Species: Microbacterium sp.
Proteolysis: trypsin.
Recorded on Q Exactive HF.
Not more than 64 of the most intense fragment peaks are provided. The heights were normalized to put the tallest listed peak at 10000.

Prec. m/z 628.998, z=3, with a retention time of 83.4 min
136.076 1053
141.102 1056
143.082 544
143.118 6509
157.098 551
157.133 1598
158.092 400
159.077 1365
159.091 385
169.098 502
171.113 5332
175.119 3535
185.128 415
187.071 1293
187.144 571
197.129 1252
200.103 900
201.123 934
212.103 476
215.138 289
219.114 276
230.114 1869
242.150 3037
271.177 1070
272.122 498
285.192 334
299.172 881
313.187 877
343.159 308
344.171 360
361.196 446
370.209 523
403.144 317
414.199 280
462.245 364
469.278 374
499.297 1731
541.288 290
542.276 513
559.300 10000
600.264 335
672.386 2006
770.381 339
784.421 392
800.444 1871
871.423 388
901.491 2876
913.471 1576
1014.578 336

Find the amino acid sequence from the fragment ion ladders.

The precursor is at m/z 628.998, its charge is 3+, and its neutral mass is 1883.972 Da.

y series, read from the C-terminus, starting from water plus a proton (19.018):
y1 175.119: +156.101 = R
y2 361.196: +186.077 = W
y3 462.245: +101.049 = T
y4 559.300: +97.055 = P
y5 672.386: +113.086 = L/I
y6 800.444: +128.058 = Q
y7 901.491: +101.047 = T
y8 1014.578: +113.087 = L/I
From the final y ion to the full peptide (MH+): 870.40 = a gap, not read here

b series, reading in from the N-terminus, initial value a proton (1.007):
b2 171.113: +170.106 = a gap (could be A + V, or G + L/I, in either order)
b3 242.150: +71.037 = A
b4 313.187: +71.037 = A
b5 370.209: +57.022 = G
b6 469.278: +99.069 = V
b? 871.423: +402.145 = a gap, not read here

Result: [gap 170.106]AAGV[gap 402.145]LTQLPTWR, incomplete where a mass is shown. I and L are not distinguished.

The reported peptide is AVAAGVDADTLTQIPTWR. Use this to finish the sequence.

- AV: calculated 170.106, observed 170.106
- DADT: calculated 402.139, observed 402.145
The whole peptide comes to 1883.974 Da, against 1883.972 measured.

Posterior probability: 0.99
Fragment matches: {"y4": 559.30, "a2": 143.12, "b2": 171.11, "y1": 175.12, "b3": 242.15, "y7": 901.49, "y5": 672.39, "y6": 800.44, "int. TQ": 230.11, "int. DA-CO": 159.08, "int. DA": 187.07, "int. TL-H2O": 197.13, "int. AAG": 200.10, "int. VAAG": 299.17, "b4": 313.19, "int. TL-CO": 187.14, "int. GV": 157.10, "int. AA": 143.08, "b5": 370.21, "y4-NH3": 542.28, "int. GVD": 272.12, "int. TQ-H2O": 212.10, "y2": 361.20, "y1-NH3": 158.09, "b10": 871.42, "immonium W": 159.09, "b6": 469.28, "y3": 462.25, "y2-NH3": 344.17, "y8": 1014.58, "a4": 285.19, "int. DADT": 403.14, "int. AGVD": 343.16, "y4-H2O": 541.29, "int. TL": 215.14}